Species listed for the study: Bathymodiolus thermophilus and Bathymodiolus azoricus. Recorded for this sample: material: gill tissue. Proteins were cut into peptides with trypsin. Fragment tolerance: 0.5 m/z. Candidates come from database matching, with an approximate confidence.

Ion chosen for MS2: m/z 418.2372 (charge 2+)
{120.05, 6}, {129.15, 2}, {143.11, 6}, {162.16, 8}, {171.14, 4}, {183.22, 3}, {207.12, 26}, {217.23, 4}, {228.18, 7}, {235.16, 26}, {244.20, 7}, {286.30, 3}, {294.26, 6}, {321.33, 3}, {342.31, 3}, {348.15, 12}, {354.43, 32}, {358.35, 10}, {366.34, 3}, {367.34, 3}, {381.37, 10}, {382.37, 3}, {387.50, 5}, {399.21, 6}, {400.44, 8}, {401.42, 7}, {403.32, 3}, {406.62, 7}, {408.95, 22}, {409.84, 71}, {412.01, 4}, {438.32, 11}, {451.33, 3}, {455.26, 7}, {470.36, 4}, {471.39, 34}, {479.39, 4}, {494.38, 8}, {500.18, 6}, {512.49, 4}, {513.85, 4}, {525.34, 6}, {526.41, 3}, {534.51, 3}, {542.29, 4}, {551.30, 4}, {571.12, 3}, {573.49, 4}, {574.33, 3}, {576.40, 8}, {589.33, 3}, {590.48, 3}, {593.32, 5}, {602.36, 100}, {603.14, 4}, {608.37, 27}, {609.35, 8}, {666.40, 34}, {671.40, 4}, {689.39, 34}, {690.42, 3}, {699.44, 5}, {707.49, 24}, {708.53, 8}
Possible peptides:
1. GAVNISFK (99%)
Modified residues: none | Formula: C38H62N10O11 | Theoretical neutral mass: 834.4600 Da | Error: -0.1 ppm | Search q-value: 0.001 | Neutral mass: 834.460 Da | Residues the ladder does not order: G1-A2
Peak labels:
{120.05, 6} [imm(F)], {129.15, 2} [?], {143.11, 6} [?], {162.16, 8} [?], {171.14, 4} [?], {183.22, 3} [?], {207.12, 26} [?], {217.23, 4} [?], {228.18, 7} [b3], {235.16, 26} [?], {244.20, 7} [?], {286.30, 3} [?], {294.26, 6} [y2], {321.33, 3} [?], {342.31, 3} [b4], {348.15, 12} [?], {354.43, 32} [y6++], {358.35, 10} [?], {366.34, 3} [?], {367.34, 3} [?], {381.37, 10} [y3], {382.37, 3} [y3 iso1], {387.50, 5} [?], {399.21, 6} [?], {400.44, 8} [?], {401.42, 7} [?], {403.32, 3} [?], {406.62, 7} [?], {408.95, 22} [?], {409.84, 71} [?], {412.01, 4} [?], {438.32, 11} [b5-NH3], {451.33, 3} [?], {455.26, 7} [b5], {470.36, 4} [?], {471.39, 34} [?], {479.39, 4} [?], {494.38, 8} [y4], {500.18, 6} [?], {512.49, 4} [?], {513.85, 4} [?], {525.34, 6} [b6-NH3], {526.41, 3} [?], {534.51, 3} [?], {542.29, 4} [b6], {551.30, 4} [?], {571.12, 3} [?], {573.49, 4} [?], {574.33, 3} [?], {576.40, 8} [?], {589.33, 3} [?], {590.48, 3} [y5-H2O], {593.32, 5} [?], {602.36, 100} [?], {603.14, 4} [?], {608.37, 27} [y5], {609.35, 8} [y5 iso1], {666.40, 34} [?], {671.40, 4} [b7-H2O], {689.39, 34} [b7], {690.42, 3} [?], {699.44, 5} [?], {707.49, 24} [y6], {708.53, 8} [y6 iso1]